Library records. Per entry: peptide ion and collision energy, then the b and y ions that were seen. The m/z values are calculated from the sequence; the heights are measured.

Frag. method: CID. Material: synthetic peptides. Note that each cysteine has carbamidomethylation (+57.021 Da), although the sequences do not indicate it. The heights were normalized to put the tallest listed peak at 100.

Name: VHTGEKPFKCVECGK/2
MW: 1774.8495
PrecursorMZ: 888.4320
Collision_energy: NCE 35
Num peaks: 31
338.182 10 b3
364.165 18 y3
395.204 2 b4
493.208 11 y4
524.246 21 b5
562.765 2 y9 2+
592.276 9 y5
626.812 6 y10 2+
642.332 2 b11 2+
652.341 25 b6
706.853 5 b12 2+
719.844 8 y12 2+
749.394 3 b7
752.307 30 y6
770.368 88 y13 2+
786.869 19 b13 2+
815.379 18 b14 2+
838.898 27 y14 2+
880.402 45 y7
896.462 4 b8
1024.557 16 b9
1027.470 5 y8
1124.523 100 y9
1184.588 3 b10
1252.618 22 y10
1283.656 15 b11
1381.660 4 y11
1412.699 26 b12
1438.682 21 y12
1539.729 17 y13
1572.730 1 b13

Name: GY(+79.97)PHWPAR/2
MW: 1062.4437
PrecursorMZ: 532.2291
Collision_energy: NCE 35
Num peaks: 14
175.119 6 y1
246.156 2 y2
301.058 12 b2
333.677 7 y5 2+
343.209 35 y3
361.128 1 b5 2+
382.204 71 y6 2+
409.655 2 b6 2+
503.718 100 y7 2+
666.347 6 y5
721.249 19 b5
763.400 18 y6
818.302 2 b6
889.339 4 b7

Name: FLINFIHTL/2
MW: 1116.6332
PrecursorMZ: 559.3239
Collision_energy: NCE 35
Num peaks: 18
233.150 46 y2
261.160 55 b2
370.208 22 y3
374.244 10 b3
429.248 12 y7 2+
443.253 3 b7 2+
483.293 26 y4
485.790 3 y8 2+
488.287 7 b4
493.777 7 b8 2+
630.361 18 y5
635.355 15 b5
744.404 57 y6
748.439 10 b6
857.488 100 y7
885.498 6 b7
970.572 3 y8
986.546 1 b8